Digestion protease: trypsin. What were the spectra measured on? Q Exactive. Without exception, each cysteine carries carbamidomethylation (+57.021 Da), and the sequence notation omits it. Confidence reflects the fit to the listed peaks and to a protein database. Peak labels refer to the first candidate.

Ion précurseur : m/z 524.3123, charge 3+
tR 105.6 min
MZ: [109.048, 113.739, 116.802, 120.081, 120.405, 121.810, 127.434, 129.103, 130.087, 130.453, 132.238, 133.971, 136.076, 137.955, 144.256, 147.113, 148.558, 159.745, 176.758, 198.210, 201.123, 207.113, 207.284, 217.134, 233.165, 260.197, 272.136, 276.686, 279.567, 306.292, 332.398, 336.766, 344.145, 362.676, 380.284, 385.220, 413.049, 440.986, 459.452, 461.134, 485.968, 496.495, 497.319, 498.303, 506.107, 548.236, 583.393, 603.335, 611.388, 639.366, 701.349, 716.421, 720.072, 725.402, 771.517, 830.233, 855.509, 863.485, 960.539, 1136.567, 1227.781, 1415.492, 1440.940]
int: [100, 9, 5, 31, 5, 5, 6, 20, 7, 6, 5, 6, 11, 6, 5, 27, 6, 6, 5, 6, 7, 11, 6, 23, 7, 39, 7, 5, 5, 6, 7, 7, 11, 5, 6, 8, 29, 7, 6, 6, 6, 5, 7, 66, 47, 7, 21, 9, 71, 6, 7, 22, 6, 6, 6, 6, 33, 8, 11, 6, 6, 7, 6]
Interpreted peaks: 147.113 [y1+ +K] | 260.197 [y2+ +I] | 603.335 [y5+ +DLD] | 716.421 [y6+ +L] | 863.485 [y7+ +F] | 960.539 [y8+ +P] | 485.968 [y12+++] | 272.136 [b2+ +DR] | 385.220 [b3+ +L] | 498.303 [b4+ +I] | 611.388 [b5+ +L] | 855.509 [b7+ +PF] | 129.103 [y1-H2O+] | 130.087 [y1-NH3+] | 583.393 [a5+] | 344.145 [internal DLD] | 701.349 [internal PFLDLD] | 120.081 [immonium F]
Suggested sequence: DRLILPFLDLDIK (prob. 99%)
Modified residues: none
Molecular formula: C74H123N17O20
Calculated mass: 1569.9130 Da
Mass error: +1.3 ppm
Matched intensity: 47%
Bonds covered: 10 of 12
Residues whose order the peaks leave open: D9-D11